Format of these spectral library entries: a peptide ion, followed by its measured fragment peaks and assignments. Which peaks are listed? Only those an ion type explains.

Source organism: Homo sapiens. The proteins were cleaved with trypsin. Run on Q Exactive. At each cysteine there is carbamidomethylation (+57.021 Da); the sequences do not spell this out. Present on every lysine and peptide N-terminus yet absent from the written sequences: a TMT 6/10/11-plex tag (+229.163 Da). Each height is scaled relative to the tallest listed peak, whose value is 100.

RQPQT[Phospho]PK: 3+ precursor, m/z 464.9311
112.086 12% R-NH3 immonium
193.639 9% b1^2+
230.170 91% cleaved tag
237.167 13% y2^2+
249.155 12% b2-NH3^2+
257.668 24% b2^2+
306.194 16% b3^2+
358.264 12% y1-H2O
376.274 52% y1
386.270 23% b1
411.742 86% b5-H3PO4^2+
432.270 74% precursor-H3PO4^3+
460.267 9% b6-H3PO4^2+
473.327 100% y2
497.302 67% b2-NH3
514.332 10% b2
556.365 12% y3-H3PO4
611.382 9% b3
P(correct): 99%

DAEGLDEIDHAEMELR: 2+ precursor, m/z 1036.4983
110.071 77% H immonium
158.092 26% y1-NH3
175.119 100% y1
209.103 22% int. HA
230.169 68% cleaved tag
288.202 43% y2
345.197 81% b1
388.240 37% a2
545.276 28% b3
548.286 40% y4
602.299 25% b4
830.406 33% b6
885.423 86% y7
P(correct): 99%

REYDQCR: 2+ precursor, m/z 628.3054
112.087 26% R-NH3 immonium
136.076 22% Y immonium
158.092 40% y1-NH3
175.119 80% y1
230.170 59% cleaved tag
335.148 14% y2
397.206 28% b4^2+
463.207 100% y3
498.287 36% b2-NH3
619.792 62% precursor-NH3^2+
776.375 59% b4-NH3
793.405 45% b4
870.334 26% y6
P(correct): 95%

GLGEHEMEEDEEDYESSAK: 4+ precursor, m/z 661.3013
110.071 55% H immonium
136.075 100% Y immonium
199.071 5% int. ES-H2O
217.081 5% int. ES
227.066 6% int. ED-H2O
230.170 41% cleaved tag
233.095 5% int. EM-CO
241.081 10% int. EE-H2O
245.076 15% int. ED
259.092 6% int. EE
261.089 7% int. EM
356.108 10% int. EED-H2O
362.202 49% b5^2+
374.118 6% int. EED
376.275 69% y1
400.275 6% b2
426.723 79% b6^2+
447.312 47% y2
457.296 7% b3
492.243 22% b7^2+
534.344 32% y3
556.765 29% b8^2+
558.343 12% a4
586.338 54% b4
621.288 20% b9^2+
621.375 46% y4
669.793 10% b10-H2O^2+
678.799 40% b10^2+
695.402 11% a5
723.396 26% b5
732.409 6% y5-H2O
743.320 11% b11^2+
750.417 10% y5
824.444 6% a6
852.439 23% b6
865.355 8% b13^2+
983.479 8% b7
1112.519 5% b8
P(correct): 99%